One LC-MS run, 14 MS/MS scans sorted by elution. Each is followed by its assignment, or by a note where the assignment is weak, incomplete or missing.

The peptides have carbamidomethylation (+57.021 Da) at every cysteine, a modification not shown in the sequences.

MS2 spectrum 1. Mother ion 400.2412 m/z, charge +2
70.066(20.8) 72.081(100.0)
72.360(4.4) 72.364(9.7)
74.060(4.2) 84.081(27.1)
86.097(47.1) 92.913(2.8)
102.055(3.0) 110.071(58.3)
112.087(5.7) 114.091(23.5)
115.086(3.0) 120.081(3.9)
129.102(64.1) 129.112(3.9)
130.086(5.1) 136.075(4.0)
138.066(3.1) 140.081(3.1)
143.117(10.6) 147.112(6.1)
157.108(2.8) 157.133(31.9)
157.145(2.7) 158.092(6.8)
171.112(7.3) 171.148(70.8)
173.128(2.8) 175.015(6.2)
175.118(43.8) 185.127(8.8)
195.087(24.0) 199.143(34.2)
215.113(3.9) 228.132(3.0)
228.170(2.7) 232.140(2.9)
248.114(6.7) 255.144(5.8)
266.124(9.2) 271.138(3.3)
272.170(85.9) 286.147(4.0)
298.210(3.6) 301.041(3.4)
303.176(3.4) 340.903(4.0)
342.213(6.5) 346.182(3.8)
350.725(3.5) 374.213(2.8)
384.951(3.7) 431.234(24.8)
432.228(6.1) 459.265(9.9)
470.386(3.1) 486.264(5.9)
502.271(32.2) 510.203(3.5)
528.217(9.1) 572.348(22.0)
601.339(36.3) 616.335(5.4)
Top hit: VVVAGAAGR
P(correct): 0.99
Other possibilities: -
Intensity explained: 40%
Backbone bonds with an ion: 7 of 8
Protein's organism: Nitrospira moscoviensis
Order not shown by the fragments: none
Peak annotations: [(72.081, "immonium V"), (171.148, "a2"), (175.118, "y1"), (601.339, "y7"), (199.143, "b2"), (502.271, "y6"), (431.234, "y5"), (158.092, "y1-NH3"), (112.087, "immonium R-NH3"), (286.147, "y3-NH3"), (215.113, "y2-NH3"), (129.112, "immonium R"), (298.210, "b3"), (303.176, "y3"), (271.138, "int. AGAA"), (228.132, "int. VAG"), (232.140, "y2"), (157.108, "y1-H2O"), (374.213, "y4")]

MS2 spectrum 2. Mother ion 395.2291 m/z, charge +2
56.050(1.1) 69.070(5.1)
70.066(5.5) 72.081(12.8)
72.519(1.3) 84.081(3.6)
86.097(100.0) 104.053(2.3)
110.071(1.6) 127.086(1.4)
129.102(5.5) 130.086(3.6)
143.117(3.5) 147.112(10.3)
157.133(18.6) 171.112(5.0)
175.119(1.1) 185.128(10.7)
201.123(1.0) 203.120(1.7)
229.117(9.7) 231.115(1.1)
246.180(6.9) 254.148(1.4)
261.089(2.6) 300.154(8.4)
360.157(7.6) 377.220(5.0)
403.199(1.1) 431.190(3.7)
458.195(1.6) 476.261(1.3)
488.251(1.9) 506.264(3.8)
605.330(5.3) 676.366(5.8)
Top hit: IAVEMVK
P(correct): 0.99
Other possibilities: -
Intensity explained: 90%
Backbone bonds with an ion: 6 of 6
Protein's organism: Nitrospira moscoviensis
Order not shown by the fragments: none
Peak annotations: [(86.097, "immonium L/I"), (157.133, "a2"), (72.081, "immonium V"), (185.128, "b2"), (147.112, "y1"), (229.117, "int. VE"), (300.154, "int. AVE"), (360.157, "int. VEM"), (246.180, "y2"), (676.366, "y6"), (129.102, "y1-H2O"), (605.330, "y5"), (377.220, "y3"), (171.112, "int. AV"), (506.264, "y4"), (84.081, "immonium K-NH3"), (130.086, "y1-NH3"), (143.117, "int. AV-CO"), (261.089, "int. EM"), (104.053, "immonium M"), (488.251, "y4-H2O"), (203.120, "int. MV-CO"), (231.115, "int. MV"), (201.123, "int. VE-CO")]

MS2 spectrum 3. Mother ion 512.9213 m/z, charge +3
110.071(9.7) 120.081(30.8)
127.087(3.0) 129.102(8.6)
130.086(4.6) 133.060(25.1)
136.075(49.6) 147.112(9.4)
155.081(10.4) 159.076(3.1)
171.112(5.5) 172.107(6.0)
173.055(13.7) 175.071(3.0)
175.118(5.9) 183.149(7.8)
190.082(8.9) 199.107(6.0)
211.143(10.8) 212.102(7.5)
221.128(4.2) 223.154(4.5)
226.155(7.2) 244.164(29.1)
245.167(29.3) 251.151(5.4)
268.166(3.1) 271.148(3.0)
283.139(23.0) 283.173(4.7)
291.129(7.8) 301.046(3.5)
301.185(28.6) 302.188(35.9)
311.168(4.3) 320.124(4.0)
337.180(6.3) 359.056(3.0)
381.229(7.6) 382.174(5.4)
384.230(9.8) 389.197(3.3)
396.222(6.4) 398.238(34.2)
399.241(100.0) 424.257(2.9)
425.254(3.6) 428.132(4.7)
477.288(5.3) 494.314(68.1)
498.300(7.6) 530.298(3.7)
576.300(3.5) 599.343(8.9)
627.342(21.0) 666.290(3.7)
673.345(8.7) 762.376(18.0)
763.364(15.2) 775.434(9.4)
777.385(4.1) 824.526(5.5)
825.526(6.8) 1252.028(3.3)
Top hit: RVLEEFPTSDESK
P(correct): 0.90
Other possibilities: -
Intensity explained: 12%
Backbone bonds with an ion: 5 of 12
Protein's organism: Nitrospira moscoviensis
Order not shown by the fragments: R1-E4, T8-S12
Peak annotations: [(120.081, "immonium F"), (627.342, "b5"), (147.112, "y1"), (599.343, "a5"), (129.102, "y1-H2O"), (498.300, "b4"), (382.174, "y7++"), (130.086, "y1-NH3"), (666.290, "y6")]

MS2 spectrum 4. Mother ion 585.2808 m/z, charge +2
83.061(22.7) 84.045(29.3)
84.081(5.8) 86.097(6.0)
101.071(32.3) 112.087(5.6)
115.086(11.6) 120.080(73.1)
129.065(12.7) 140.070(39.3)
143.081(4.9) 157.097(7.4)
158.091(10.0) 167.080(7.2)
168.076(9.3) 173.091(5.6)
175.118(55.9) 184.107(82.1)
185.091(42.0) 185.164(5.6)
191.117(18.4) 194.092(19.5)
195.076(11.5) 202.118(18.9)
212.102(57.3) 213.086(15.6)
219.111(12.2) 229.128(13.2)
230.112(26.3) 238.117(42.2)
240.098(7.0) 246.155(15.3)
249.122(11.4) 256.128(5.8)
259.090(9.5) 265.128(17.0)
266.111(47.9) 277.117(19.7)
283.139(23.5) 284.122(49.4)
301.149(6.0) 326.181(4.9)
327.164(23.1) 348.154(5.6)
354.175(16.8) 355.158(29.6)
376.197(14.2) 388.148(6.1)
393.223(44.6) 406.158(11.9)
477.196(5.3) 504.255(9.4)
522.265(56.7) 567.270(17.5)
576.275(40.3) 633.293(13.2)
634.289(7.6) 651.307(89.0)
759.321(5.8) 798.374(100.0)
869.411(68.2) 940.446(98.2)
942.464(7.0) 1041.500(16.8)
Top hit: QTAAFEEFAR
P(correct): 0.99
Other possibilities: -
Intensity explained: 72%
Backbone bonds with an ion: 9 of 9
Protein's organism: Nitrospira moscoviensis
Order not shown by the fragments: none
Peak annotations: [(798.374, "y6"), (940.446, "y8"), (651.307, "y5"), (120.080, "immonium F"), (869.411, "y7"), (212.102, "b2-H2O"), (522.265, "y4"), (175.118, "y1"), (284.122, "b3-NH3"), (393.223, "y3"), (576.275, "parent-H2O++"), (101.071, "a1"), (355.158, "b4-NH3"), (84.045, "immonium E-H2O"), (230.112, "b2"), (283.139, "b3-H2O"), (277.117, "int. FE"), (202.118, "a2"), (191.117, "int. AF-CO"), (354.175, "b4-H2O"), (1041.500, "y9"), (213.086, "b2-NH3"), (246.155, "y2"), (376.197, "y3-NH3"), (229.128, "y2-NH3"), (633.293, "y5-H2O"), (219.111, "int. AF"), (406.158, "int. FEE"), (115.086, "int. AA-CO"), (249.122, "int. FE-CO"), (158.091, "y1-NH3"), (259.090, "int. EE"), (504.255, "y4-H2O"), (388.148, "int. FEE-H2O"), (301.149, "b3"), (759.321, "b7-H2O"), (348.154, "int. AFE"), (112.087, "immonium R-NH3"), (173.091, "int. TA"), (477.196, "int. AFEE"), (143.081, "int. AA")]

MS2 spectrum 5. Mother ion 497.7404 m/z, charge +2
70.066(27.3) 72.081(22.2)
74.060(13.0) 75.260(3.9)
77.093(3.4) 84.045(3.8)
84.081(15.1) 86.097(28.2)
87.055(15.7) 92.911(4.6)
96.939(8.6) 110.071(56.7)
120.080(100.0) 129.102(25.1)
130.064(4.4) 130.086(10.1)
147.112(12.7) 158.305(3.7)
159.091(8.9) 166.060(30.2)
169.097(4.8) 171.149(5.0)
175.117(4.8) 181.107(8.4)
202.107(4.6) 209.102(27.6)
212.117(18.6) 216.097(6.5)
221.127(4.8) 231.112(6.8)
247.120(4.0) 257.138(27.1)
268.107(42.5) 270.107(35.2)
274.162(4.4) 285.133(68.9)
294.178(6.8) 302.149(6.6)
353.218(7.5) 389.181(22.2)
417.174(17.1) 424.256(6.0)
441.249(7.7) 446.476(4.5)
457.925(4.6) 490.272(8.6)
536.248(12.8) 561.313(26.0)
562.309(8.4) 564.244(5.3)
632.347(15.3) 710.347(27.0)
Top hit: FHPGDFFK
P(correct): 0.99
Other possibilities: -
Intensity explained: 52%
Backbone bonds with an ion: 4 of 7
Protein's organism: Nitrospira moscoviensis
Order not shown by the fragments: F1-H2, P3-D5
Peak annotations: [(120.080, "immonium F"), (285.133, "b2"), (110.071, "immonium H"), (270.107, "int. PGD"), (70.066, "immonium P"), (257.138, "a2"), (710.347, "y6"), (129.102, "y1-H2O"), (417.174, "int. PGDF"), (84.081, "immonium K-NH3"), (147.112, "y1"), (130.086, "y1-NH3"), (441.249, "y3"), (294.178, "y2"), (564.244, "int. PGDFF")]

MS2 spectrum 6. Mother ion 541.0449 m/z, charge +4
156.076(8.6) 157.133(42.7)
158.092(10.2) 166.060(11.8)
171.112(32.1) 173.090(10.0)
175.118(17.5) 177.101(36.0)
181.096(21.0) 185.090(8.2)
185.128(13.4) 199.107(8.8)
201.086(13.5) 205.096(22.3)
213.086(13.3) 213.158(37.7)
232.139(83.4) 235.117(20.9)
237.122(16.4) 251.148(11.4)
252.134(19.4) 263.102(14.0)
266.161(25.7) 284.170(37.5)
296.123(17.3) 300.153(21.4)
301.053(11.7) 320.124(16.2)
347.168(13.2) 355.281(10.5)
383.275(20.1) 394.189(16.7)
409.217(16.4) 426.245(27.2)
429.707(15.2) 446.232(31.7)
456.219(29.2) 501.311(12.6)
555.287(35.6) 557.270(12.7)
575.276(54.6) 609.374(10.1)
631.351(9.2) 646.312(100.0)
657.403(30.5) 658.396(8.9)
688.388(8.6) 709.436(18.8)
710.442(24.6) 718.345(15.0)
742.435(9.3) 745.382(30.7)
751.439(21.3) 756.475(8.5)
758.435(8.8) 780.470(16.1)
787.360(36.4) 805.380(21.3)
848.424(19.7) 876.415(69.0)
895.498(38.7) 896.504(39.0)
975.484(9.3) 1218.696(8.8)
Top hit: AGFDPTAPHLHLGHTVLIHK
P(correct): 0.60
Other possibilities: -
Peak annotations: [(876.415, "b9-H2O"), (284.170, "y2"), (266.161, "y2-H2O"), (710.442, "y6"), (751.439, "y13++"), (742.435, "y13-H2O++")]

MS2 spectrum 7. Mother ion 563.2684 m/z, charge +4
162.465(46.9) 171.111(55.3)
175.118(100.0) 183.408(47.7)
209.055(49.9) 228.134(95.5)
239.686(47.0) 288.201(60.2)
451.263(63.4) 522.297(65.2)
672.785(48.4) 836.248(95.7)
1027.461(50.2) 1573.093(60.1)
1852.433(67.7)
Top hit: GGLVAEDGTTHHGAFDYAYLR
P(correct): 0.90
Other possibilities: -
Intensity explained: 46%
Backbone bonds with an ion: 5 of 20
Protein's organism: Nitrospira moscoviensis
Order not shown by the fragments: G1-L3, V4-Y17
Peak annotations: [(175.118, "y1"), (228.134, "b3"), (522.297, "y4"), (451.263, "y3"), (288.201, "y2"), (171.111, "int. GL")]

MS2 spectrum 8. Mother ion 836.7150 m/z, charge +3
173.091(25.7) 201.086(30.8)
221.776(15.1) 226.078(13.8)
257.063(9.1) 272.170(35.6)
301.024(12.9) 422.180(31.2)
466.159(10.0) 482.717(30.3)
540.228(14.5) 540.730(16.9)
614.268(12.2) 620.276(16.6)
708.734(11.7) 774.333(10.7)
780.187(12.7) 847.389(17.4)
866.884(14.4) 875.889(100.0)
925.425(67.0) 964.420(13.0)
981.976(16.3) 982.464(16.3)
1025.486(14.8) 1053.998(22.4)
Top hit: AENSGSIVGPVVFGDDGDRVDCSR
P(correct): 0.90
Other possibilities: -
Intensity explained: 70%
Backbone bonds with an ion: 10 of 23
Protein's organism: Nitrospira moscoviensis
Order not shown by the fragments: A1-E2, N3-S4, P10-D15, G17-D21, C22-R24
Peak annotations: [(875.889, "y16++"), (925.425, "y17++"), (422.180, "y3"), (201.086, "b2"), (482.717, "y8++"), (173.091, "a2"), (1053.998, "y20++"), (847.389, "y15++"), (540.730, "y9++ isotope"), (981.976, "y18++"), (1025.486, "y19++"), (540.228, "y9++"), (866.884, "y16-H2O++"), (964.420, "y8")]

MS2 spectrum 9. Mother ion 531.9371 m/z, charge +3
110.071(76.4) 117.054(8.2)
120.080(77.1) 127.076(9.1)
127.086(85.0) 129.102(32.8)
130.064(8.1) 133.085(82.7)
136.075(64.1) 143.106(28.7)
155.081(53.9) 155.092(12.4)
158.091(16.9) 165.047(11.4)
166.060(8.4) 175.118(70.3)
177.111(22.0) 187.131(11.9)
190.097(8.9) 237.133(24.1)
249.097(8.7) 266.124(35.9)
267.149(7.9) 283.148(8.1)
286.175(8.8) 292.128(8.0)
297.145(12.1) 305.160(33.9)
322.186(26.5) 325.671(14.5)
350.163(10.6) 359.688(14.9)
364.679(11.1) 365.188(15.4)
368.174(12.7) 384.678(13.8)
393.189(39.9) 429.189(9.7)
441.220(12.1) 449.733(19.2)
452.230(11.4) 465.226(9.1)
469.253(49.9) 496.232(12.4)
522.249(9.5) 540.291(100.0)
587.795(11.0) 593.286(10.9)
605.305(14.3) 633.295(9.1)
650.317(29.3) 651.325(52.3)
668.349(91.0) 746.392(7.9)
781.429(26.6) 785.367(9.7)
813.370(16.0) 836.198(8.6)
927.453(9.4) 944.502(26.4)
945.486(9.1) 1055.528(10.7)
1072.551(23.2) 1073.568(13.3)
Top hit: GPMVHQYLQAFFR
P(correct): 0.99
Other possibilities: -
Intensity explained: 66%
Backbone bonds with an ion: 10 of 12
Protein's organism: Nitrospira moscoviensis
Order not shown by the fragments: G1-P2, M3-V4
Peak annotations: [(540.291, "y4"), (668.349, "y5"), (127.086, "a2"), (120.080, "immonium F"), (110.071, "immonium H"), (175.118, "y1"), (136.075, "immonium Y"), (155.081, "b2"), (651.325, "y5-NH3"), (469.253, "y3"), (266.124, "int. HQ"), (305.160, "y2-NH3"), (781.429, "y6"), (322.186, "y2"), (944.502, "y7"), (237.133, "int. VH"), (1072.551, "y8"), (158.091, "y1-NH3"), (813.370, "b7"), (605.305, "y9++"), (368.174, "int. MVH"), (496.232, "int. MVHQ"), (452.230, "y3-NH3"), (593.286, "int. PMVHQ"), (1055.528, "y8-NH3"), (429.189, "int. HQY"), (785.367, "a7"), (522.249, "b5"), (465.226, "int. PMVH"), (292.128, "int. QY")]

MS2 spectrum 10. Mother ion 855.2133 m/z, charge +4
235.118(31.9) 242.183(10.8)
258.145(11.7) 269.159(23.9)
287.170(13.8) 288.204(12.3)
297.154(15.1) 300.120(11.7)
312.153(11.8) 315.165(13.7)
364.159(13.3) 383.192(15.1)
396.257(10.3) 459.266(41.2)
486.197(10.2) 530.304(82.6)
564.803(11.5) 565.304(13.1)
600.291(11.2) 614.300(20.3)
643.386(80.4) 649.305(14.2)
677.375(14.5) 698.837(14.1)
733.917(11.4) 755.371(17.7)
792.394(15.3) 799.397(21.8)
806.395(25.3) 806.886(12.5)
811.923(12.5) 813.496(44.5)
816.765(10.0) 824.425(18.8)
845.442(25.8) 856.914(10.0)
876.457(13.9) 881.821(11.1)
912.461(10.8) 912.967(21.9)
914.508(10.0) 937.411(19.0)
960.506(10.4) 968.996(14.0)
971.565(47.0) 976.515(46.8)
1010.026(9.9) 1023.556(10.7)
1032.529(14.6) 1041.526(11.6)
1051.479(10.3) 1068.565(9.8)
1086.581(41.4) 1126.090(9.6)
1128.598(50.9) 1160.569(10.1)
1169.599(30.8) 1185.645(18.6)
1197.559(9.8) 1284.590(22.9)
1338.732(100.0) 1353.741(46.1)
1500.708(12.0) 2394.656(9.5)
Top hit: GGSIPHEVHGLFGGEHVLLKPAVDGTGIIAGGAVR
P(correct): 0.90
Other possibilities: -
Intensity explained: 44%
Backbone bonds with an ion: 12 of 34
Protein's organism: Nitrospira moscoviensis
Order not shown by the fragments: G1-I4, P5-H16, V17-L18, P21-A22, G25-T26, G27-I28, G31-R35
Peak annotations: [(530.304, "y6"), (643.386, "y7"), (971.565, "y11"), (1353.741, "y15"), (813.496, "y9"), (1086.581, "y12"), (459.266, "y5"), (806.395, "b16++"), (912.967, "b18++ isotope"), (1185.645, "y13"), (297.154, "b4-H2O"), (383.192, "int. PAVD"), (677.375, "y15++"), (968.996, "b19++"), (287.170, "a4"), (315.165, "b4"), (364.159, "int. PHE"), (258.145, "int. GSI"), (600.291, "int. PHEVH"), (912.461, "b18++"), (396.257, "int. KPAV"), (1068.565, "y12-H2O")]

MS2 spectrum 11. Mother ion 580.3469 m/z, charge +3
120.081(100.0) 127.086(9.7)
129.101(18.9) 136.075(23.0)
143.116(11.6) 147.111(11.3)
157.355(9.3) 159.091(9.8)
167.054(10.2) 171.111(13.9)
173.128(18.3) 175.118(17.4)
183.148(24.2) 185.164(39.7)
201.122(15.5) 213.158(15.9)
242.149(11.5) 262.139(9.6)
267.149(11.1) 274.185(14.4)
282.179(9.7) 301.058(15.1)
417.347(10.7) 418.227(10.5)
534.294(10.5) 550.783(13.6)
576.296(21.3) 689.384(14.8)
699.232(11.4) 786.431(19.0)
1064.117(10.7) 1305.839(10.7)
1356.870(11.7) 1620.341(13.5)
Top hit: IVVTGLGLVTPLGTGVDK
P(correct): 0.90
Other possibilities: -
Intensity explained: 28%
Backbone bonds with an ion: 7 of 17
Protein's organism: Nitrospira moscoviensis
Order not shown by the fragments: I1-V2, V3-T10, G13-T14, G15-V16
Peak annotations: [(185.164, "a2"), (576.296, "y6"), (786.431, "y8"), (129.101, "y1-H2O"), (213.158, "b2"), (689.384, "y7"), (147.111, "y1"), (418.227, "y4"), (262.139, "y2")]

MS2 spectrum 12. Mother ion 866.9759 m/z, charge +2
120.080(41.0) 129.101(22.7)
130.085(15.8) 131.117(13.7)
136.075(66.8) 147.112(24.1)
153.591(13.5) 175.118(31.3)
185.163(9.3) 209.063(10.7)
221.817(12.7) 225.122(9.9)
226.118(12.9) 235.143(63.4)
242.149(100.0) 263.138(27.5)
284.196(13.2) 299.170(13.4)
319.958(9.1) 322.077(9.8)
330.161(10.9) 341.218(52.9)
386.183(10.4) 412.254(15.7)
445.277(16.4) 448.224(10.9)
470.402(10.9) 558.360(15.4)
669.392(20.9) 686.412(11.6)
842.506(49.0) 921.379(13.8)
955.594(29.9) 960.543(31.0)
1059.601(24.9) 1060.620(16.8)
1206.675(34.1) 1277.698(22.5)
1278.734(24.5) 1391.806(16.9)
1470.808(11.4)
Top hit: VYADTDLLGVQLGGALK
P(correct): 0.90
Other possibilities: -
Intensity explained: 57%
Backbone bonds with an ion: 7 of 16
Protein's organism: Nitrospira moscoviensis
Order not shown by the fragments: V1-Y2, A3-L7, G9-V10, G13-L16
Peak annotations: [(242.149, "int. GAL"), (136.075, "immonium Y"), (235.143, "a2"), (341.218, "int. VQL"), (842.506, "y9"), (955.594, "y10"), (263.138, "b2"), (147.112, "y1"), (129.101, "y1-H2O"), (669.392, "y7-NH3"), (445.277, "y5"), (130.085, "y1-NH3"), (558.360, "y6"), (299.170, "int. QLG"), (284.196, "int. LLG"), (686.412, "y7"), (1470.808, "y15")]

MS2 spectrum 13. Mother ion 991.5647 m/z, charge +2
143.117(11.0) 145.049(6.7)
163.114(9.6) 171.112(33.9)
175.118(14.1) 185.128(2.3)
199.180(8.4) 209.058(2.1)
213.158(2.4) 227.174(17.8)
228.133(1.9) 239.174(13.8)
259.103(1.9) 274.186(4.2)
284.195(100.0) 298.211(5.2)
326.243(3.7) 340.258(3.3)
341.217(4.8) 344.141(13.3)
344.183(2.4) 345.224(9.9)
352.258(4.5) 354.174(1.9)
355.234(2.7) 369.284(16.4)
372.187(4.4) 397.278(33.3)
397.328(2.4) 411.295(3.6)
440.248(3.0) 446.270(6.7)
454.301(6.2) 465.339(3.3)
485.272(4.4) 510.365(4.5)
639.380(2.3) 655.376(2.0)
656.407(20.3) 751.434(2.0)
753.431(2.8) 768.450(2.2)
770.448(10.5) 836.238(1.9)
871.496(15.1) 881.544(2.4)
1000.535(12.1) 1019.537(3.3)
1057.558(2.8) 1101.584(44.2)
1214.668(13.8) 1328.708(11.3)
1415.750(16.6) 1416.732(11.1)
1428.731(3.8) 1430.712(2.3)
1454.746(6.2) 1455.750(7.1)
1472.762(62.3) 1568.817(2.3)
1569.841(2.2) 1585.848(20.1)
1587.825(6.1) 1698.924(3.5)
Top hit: AVLLIGSNITETNPLTAVR
P(correct): 0.99
Other possibilities: -
Intensity explained: 80%
Backbone bonds with an ion: 16 of 18
Protein's organism: Nitrospira moscoviensis
Order not shown by the fragments: A1-V2, P14-L15
Peak annotations: [(284.195, "b3"), (1472.762, "y14"), (1101.584, "y10"), (171.112, "b2"), (397.278, "b4"), (656.407, "y6"), (1585.848, "y15"), (227.174, "int. LL"), (1415.750, "y13"), (369.284, "a4"), (871.496, "y8"), (175.118, "y1"), (1214.668, "y11"), (1000.535, "y9"), (1328.708, "y12"), (143.117, "a2"), (770.448, "y7"), (345.224, "y3"), (199.180, "int. LL-CO"), (1455.750, "y14-H2O isotope"), (446.270, "y4"), (1454.746, "y14-H2O"), (510.365, "b5"), (372.187, "int. IGSN"), (274.186, "y2"), (326.243, "int. VLL"), (1698.924, "y16"), (340.258, "int. LLI"), (881.544, "b9"), (213.158, "int. VL"), (639.380, "y6-NH3"), (1568.817, "y15-NH3"), (751.434, "b8-NH3"), (228.133, "int. NI"), (259.103, "int. GSN")]

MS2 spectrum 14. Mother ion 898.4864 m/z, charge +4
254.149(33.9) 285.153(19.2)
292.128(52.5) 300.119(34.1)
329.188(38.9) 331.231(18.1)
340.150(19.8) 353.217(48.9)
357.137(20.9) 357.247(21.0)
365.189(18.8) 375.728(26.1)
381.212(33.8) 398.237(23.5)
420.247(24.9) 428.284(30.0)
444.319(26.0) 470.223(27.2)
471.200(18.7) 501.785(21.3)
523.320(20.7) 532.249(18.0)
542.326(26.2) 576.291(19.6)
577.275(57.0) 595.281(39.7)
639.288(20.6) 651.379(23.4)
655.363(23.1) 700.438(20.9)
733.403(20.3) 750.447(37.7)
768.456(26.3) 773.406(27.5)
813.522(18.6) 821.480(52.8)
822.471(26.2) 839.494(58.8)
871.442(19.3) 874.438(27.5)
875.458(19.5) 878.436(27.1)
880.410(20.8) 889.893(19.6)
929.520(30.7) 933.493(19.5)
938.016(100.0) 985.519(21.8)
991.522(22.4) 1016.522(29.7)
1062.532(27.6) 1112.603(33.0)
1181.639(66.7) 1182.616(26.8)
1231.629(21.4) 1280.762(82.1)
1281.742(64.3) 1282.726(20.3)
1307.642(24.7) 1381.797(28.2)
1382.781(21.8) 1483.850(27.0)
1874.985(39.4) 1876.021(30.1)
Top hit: QVGLIGTVAYQVGSETIPASHTTPGALELQQLLAK
P(correct): 0.90
Other possibilities: -
Intensity explained: 41%
Backbone bonds with an ion: 12 of 34
Protein's organism: Nitrospira moscoviensis
Order not shown by the fragments: Q1-G3, I5-V8, Y10-V12, G13-I17, P18-T22, P24-E28, L33-K35
Peak annotations: [(938.016, "y18++"), (1280.762, "y12"), (1181.639, "y23++"), (839.494, "b9"), (821.480, "b9-H2O"), (595.281, "int. PASHTT"), (750.447, "b8-H2O"), (381.212, "b4-NH3"), (1112.603, "b11-H2O"), (929.520, "y18-NH3++"), (1381.797, "y13"), (768.456, "b8"), (822.471, "b9-NH3"), (444.319, "y4"), (398.237, "b4"), (651.379, "b7-H2O"), (985.519, "b10-NH3"), (700.438, "y6"), (733.403, "y14-NH3++"), (285.153, "b3"), (813.522, "y7"), (331.231, "y3")]

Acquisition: Sample organism: Nitrospira moscoviensis. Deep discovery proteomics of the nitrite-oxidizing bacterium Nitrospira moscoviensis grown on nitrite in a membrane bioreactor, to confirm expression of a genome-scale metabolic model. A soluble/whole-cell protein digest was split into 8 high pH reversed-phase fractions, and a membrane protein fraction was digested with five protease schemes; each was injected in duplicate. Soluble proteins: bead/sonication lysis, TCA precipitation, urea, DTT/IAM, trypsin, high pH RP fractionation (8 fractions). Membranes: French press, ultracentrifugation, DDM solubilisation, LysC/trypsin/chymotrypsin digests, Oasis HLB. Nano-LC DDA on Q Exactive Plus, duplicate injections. Conditions of this sample: run type: fraction series; strain: M-1; genome: NZ_CP011801.1; material: cells; medium: NOB mineral salts medium with nitrite; setting: membrane bioreactor, steady state; extract: soluble protein fraction, high pH reversed-phase fractionated; fraction: high pH fraction 8. Proteolysis: trypsin.